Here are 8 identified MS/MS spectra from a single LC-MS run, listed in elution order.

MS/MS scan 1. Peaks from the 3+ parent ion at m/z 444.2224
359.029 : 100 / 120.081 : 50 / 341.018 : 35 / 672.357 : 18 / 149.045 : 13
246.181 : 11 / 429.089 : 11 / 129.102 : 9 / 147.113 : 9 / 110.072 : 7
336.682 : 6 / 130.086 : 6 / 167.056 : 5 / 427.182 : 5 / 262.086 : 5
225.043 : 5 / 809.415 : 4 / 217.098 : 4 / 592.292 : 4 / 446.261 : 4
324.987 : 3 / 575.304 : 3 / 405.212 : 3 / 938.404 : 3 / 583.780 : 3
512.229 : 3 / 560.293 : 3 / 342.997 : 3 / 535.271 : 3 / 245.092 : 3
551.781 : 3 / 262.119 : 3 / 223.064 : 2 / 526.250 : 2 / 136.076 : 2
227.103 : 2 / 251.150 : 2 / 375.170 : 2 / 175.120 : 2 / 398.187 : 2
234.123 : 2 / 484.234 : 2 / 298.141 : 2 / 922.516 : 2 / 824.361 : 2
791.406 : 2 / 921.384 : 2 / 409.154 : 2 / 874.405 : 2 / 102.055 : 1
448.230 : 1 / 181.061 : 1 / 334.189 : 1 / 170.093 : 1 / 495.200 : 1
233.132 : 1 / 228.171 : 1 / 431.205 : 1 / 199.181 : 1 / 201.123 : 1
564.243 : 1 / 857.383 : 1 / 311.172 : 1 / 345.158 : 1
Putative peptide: FNM[+15.9949]LHPEAEVK (confidence 99%)
Chemical formula: C59H91N15O18S
Taxon: Vibrio cholerae
Stretches of unproven order: A8-E9
Peak annotations: 147.113: y1; 246.181: y2; 446.261: y4; 575.304: y5; 672.357: y6; 336.682: y6++; 809.415: y7; 405.212: y7++; 535.271: y9++; 592.292: y10++; 262.119: b2; 409.154: b3; 129.102: y1-H2O; 130.086: y1-NH3; 228.171: y2-H2O; 791.406: y7-H2O; 560.293: y10-CH4SO++; 245.092: b2-NH3; 345.158: b3-CH4SO; 234.123: a2; 298.141: internal PEA; 375.170: internal NM[+15.9949]L; 398.187: internal M[+15.9949]LH; 427.182: internal PEAE; 512.229: internal NM[+15.9949]LH; 526.250: internal PEAEV; 102.055: imm. E; 110.072: imm. H; 120.081: imm. F

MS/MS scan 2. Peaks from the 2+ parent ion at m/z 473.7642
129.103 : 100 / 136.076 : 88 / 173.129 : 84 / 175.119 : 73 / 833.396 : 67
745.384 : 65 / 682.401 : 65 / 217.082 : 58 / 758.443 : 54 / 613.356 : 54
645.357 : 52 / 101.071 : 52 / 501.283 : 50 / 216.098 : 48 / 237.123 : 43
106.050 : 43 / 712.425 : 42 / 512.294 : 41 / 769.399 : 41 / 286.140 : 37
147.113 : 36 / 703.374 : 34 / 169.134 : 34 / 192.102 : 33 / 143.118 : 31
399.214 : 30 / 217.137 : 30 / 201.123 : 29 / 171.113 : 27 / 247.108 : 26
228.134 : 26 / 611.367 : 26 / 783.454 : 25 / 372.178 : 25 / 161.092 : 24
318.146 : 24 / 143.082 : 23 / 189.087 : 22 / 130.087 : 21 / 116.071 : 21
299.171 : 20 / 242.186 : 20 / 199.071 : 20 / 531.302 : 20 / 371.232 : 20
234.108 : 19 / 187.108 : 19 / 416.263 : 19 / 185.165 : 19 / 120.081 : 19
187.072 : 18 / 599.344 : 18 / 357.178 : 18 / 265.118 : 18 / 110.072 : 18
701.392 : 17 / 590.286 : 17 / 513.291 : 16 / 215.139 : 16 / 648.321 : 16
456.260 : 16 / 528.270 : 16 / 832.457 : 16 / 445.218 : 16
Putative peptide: STLNELAAK (confidence 90%)
Chemical formula: C40H71N11O15
Taxon: Vibrio cholerae
Stretches of unproven order: S1-T2, N4-A8
Peak annotations: 147.113: y1; 645.357: y6; 758.443: y7; 189.087: b2; 129.103: y1-H2O; 130.087: y1-NH3; 201.123: y2-NH3; 161.092: a2

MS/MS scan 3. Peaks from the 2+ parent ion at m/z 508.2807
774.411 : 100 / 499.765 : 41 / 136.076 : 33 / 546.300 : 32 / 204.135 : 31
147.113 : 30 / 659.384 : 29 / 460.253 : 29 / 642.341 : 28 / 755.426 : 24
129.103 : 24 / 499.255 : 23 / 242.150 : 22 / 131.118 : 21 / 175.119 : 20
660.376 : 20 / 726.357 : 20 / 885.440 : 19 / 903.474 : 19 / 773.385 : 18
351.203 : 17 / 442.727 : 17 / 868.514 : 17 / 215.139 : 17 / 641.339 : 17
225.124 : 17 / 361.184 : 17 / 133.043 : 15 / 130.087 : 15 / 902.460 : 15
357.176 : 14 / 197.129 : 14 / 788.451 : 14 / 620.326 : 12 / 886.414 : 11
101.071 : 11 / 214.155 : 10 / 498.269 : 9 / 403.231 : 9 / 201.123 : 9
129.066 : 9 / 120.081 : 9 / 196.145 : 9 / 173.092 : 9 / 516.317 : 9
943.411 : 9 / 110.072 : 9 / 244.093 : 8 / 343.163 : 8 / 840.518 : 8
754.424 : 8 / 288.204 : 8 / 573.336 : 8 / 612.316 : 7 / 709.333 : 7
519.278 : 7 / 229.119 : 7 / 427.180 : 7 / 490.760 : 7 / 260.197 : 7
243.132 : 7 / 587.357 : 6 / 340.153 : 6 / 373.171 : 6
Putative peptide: LQDLGNSLR (confidence 99%)
Chemical formula: C42H74N14O15
Taxon: Vibrio cholerae
Stretches of unproven order: L1-Q2, G5-S7
Peak annotations: 175.119: y1; 288.204: y2; 546.300: y5; 659.384: y6; 774.411: y7; 242.150: b2; 357.176: b3; 885.440: y8-NH3; 225.124: b2-NH3; 340.153: b3-NH3; 214.155: a2; 499.765: precursor-NH3++; 101.071: imm. Q

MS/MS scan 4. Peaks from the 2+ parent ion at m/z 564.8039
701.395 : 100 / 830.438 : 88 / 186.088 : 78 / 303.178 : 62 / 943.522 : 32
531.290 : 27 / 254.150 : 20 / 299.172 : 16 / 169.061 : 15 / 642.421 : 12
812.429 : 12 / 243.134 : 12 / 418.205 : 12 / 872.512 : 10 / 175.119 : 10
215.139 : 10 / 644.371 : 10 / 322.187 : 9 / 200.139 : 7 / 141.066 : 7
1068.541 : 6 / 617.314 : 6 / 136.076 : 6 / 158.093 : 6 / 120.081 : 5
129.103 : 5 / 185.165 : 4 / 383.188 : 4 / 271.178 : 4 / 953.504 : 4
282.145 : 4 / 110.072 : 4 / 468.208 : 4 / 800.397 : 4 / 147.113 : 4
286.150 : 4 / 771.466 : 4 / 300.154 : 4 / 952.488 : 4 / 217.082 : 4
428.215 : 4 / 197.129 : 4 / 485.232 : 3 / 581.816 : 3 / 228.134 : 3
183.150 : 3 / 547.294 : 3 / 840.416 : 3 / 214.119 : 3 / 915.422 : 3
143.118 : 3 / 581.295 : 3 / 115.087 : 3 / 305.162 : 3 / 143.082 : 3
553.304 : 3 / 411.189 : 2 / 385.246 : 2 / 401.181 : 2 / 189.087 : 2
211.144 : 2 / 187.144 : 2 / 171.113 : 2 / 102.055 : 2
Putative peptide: ANIEGIIDQR (confidence 99%)
Chemical formula: C47H81N15O17
Taxon: Vibrio cholerae
Stretches of unproven order: A1-N2
Peak annotations: 175.119: y1; 303.178: y2; 418.205: y3; 531.290: y4; 644.371: y5; 701.395: y6; 830.438: y7; 943.522: y8; 186.088: b2; 299.172: b3; 428.215: b4; 485.232: b5; 286.150: y2-NH3; 401.181: y3-NH3; 812.429: y7-H2O; 169.061: b2-NH3; 282.145: b3-NH3; 411.189: b4-NH3; 468.208: b5-NH3; 581.295: b6-NH3; 158.093: a2; 271.178: a3; 143.118: internal GI-CO; 171.113: internal GI; 200.139: internal NI-CO; 215.139: internal IE-CO; 228.134: internal NI; 243.134: internal IE; 300.154: internal IEG; 102.055: imm. E

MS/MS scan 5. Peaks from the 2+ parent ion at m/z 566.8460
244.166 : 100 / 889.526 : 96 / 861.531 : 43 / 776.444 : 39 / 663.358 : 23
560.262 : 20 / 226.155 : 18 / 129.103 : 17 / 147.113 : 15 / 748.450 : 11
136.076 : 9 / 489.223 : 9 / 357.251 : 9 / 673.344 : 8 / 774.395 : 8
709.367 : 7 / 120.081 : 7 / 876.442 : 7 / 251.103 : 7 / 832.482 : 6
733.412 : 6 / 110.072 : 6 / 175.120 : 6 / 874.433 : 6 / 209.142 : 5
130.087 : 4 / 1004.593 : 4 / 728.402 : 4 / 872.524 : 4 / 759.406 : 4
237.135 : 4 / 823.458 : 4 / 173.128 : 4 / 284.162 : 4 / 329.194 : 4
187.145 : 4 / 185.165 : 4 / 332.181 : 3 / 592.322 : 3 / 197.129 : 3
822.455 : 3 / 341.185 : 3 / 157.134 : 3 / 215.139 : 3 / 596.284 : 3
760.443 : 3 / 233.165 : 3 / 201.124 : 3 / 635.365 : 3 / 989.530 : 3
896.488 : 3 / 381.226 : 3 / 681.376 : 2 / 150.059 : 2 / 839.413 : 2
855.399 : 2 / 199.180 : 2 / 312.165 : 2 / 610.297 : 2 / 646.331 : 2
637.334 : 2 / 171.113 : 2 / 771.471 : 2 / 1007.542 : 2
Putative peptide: [-17.0265]-QLRPNAILPK (confidence 99%)
Chemical formula: C52H89N15O13
Taxon: Vibrio cholerae
Stretches of unproven order: Q1-R3, P4-N5
Peak annotations: 147.113: y1; 244.166: y2; 357.251: y3; 381.226: b3; 592.322: b5; 663.358: b6; 332.181: b6++; 776.444: b7; 889.526: b8; 129.103: y1-H2O; 130.087: y1-NH3; 226.155: y2-H2O; 646.331: b6-NH3; 197.129: a2; 635.365: a6; 748.450: a7; 861.531: a8
Likely co-fragmented peptide: VTSHNGLLTTLAC[+57.0215]GPR, charge 3, m/z 566.30; its peaks: 175.120: y1; 201.124: b2; 329.194: y3; 489.223: y4; 560.262: y5; 596.284: b6; 673.344: y6; 709.367: b7; 774.395: y7

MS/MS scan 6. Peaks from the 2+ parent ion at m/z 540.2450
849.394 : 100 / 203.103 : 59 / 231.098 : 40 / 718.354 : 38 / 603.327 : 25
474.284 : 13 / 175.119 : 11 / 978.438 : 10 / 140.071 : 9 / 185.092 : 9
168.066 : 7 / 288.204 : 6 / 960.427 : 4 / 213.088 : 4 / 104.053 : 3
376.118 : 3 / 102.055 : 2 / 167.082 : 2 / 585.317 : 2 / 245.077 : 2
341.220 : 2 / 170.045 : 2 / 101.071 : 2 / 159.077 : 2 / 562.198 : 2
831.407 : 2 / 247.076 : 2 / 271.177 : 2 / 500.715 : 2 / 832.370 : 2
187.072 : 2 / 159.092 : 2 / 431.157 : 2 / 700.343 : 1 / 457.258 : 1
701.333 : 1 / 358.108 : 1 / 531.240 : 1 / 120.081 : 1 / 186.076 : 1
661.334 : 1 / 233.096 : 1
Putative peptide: TEMDEWIR (confidence 99%)
Chemical formula: C46H70N12O16S
Taxon: Vibrio cholerae
Stretches of unproven order: none
Peak annotations: 175.119: y1; 288.204: y2; 474.284: y3; 603.327: y4; 718.354: y5; 849.394: y6; 978.438: y7; 231.098: b2; 271.177: y2-NH3; 457.258: y3-NH3; 585.317: y4-H2O; 700.343: y5-H2O; 701.333: y5-NH3; 832.370: y6-NH3; 960.427: y7-H2O; 213.088: b2-H2O; 203.103: a2; 531.240: precursor-H2O++; 245.077: internal DE; 247.076: internal MD; 358.108: internal EMD-H2O; 376.118: internal EMD; 431.157: internal DEW; 562.198: internal MDEW; 102.055: imm. E; 104.053: imm. M; 159.092: imm. W

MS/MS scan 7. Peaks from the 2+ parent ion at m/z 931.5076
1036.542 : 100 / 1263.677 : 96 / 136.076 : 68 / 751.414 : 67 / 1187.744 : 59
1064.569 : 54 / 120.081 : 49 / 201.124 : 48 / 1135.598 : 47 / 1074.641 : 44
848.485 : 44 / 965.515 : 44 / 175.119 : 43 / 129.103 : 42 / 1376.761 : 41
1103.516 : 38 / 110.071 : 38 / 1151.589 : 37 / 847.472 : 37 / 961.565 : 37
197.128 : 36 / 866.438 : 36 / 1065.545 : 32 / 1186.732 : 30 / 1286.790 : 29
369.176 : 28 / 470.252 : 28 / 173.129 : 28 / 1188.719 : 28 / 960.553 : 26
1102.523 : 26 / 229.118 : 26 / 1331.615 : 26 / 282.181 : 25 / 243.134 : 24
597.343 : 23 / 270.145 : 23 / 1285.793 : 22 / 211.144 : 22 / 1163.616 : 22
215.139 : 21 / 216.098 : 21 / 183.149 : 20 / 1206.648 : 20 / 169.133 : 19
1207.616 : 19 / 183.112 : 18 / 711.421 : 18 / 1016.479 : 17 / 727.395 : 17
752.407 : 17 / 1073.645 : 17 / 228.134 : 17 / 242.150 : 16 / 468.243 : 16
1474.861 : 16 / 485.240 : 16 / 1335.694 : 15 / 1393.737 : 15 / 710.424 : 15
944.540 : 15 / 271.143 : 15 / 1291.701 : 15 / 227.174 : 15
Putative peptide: GVVTELGAVAVDTGIFTGR (confidence 99%)
Chemical formula: C82H136N22O27
Taxon: Vibrio cholerae
Stretches of unproven order: G1-E5, T13-G18
Peak annotations: 175.119: y1; 751.414: y7; 866.438: y8; 965.515: y9; 1036.542: y10; 1135.598: y11; 1206.648: y12; 1263.677: y13; 1376.761: y14; 727.395: b8; 468.243: b5-H2O; 129.103: a2; 228.134: internal GAV; 242.150: internal LGA; 120.081: imm. F

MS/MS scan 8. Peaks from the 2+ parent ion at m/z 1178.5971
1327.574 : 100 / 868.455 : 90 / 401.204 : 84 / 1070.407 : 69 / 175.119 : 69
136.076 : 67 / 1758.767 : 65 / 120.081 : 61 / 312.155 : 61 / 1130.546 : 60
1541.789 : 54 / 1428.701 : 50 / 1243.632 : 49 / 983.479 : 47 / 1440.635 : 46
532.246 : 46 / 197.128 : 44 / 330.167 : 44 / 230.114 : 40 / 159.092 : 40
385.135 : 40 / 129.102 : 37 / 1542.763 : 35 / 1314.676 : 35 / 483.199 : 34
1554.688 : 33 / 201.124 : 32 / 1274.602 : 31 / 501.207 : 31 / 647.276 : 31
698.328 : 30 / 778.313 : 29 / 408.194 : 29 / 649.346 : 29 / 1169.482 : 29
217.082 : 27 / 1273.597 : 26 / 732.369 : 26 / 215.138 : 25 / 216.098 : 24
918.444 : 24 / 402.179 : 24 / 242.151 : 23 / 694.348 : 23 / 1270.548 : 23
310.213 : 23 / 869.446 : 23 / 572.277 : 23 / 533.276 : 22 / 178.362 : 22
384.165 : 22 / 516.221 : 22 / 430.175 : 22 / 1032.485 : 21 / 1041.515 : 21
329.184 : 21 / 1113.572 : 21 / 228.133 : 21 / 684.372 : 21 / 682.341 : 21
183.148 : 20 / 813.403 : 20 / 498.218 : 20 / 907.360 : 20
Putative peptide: DTIAVESVINALFDGSSYSIVR (confidence 90%)
Chemical formula: C104H166N26O36
Taxon: Vibrio cholerae
Stretches of unproven order: D1-T2, V5-V8, G15-V21
Peak annotations: 175.119: y1; 868.455: y8; 983.479: y9; 1130.546: y10; 1243.632: y11; 1314.676: y12; 1428.701: y13; 1541.789: y14; 217.082: b2; 330.167: b3; 401.204: b4; 1113.572: b11; 312.155: b3-H2O; 698.328: b7-H2O; 120.081: imm. F; 136.076: imm. Y
Likely co-fragmented peptide: ADGWAVGFNLGTVYEMDENNR, charge 2, m/z 1179.52; its peaks: 430.175: b4; 501.207: b5; 532.246: y4; 647.276: y5; 778.313: y6; 907.360: y7; 1169.482: y9; 1440.635: y12; 1554.688: y13; 1758.767: y15

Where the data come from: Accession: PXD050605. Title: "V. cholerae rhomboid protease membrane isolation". Sample organism: Vibrio cholerae O1 biovar El Tor str. N16961. Membrane fractions of Vibrio cholerae wild type, a glpG deletion mutant and an rssP insertion mutant were compared by label-free proteomics. The aim was to find proteins that need the rhomboid proteases GlpG or RssP for membrane localization. Cells lysed by French Press, membranes pelleted by ultracentrifugation, SDS-PAGE gel cut into 10 bands, in-gel trypsin digestion, nanoLC-MS/MS on Orbitrap Fusion Lumos, data-dependent acquisition. Conditions of this sample: strain: N16961; material: membrane fraction; fraction: gel band 10. The peptides result from digestion with trypsin. Acquisition was done on Orbitrap Fusion Lumos.